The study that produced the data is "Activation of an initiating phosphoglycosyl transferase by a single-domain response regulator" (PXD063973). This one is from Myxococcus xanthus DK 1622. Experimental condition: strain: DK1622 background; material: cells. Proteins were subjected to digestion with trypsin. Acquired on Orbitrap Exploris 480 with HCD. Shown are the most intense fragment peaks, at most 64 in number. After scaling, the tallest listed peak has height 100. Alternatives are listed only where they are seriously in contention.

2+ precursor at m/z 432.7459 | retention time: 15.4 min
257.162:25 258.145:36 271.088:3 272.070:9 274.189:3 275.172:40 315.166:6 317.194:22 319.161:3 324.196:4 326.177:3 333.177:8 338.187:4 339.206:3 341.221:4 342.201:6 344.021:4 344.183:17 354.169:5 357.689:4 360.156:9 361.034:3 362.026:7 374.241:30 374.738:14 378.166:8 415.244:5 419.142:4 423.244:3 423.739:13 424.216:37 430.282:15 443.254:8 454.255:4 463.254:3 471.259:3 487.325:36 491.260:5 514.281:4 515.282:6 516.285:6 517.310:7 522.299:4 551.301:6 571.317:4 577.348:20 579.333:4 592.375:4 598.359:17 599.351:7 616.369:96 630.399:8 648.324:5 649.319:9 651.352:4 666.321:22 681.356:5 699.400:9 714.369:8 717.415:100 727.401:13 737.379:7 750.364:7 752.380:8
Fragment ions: 275.172 [y2 +QK] | 374.241 [y3 +V] | 487.325 [y4 +L] | 616.369 [y5 +E] | 717.415 [y6 +T] | 378.166 [b3 +FTE] | 257.162 [y2-H2O] | 258.145 [y2-NH3] | 598.359 [y5-H2O] | 699.400 [y6-H2O] | 360.156 [b3-H2O] | 423.739 [precursor-H2O^2] | 341.221 [int(LVQ)] | 342.201 [int(ELV)] | 344.183 [int(TEL)] | 443.254 [int(TELV)]
Rank 1: FTELVQK
Confidence in the match: confident
Share of listed intensity explained: 56%
Backbone bonds with an ion: 5 of 6
Protein match: Aldehyde dehydrogenase (MXAN_6986, Q1CWX3)
Neutral mass: 863.477 Da
Residues the ladder does not order: Q6-K7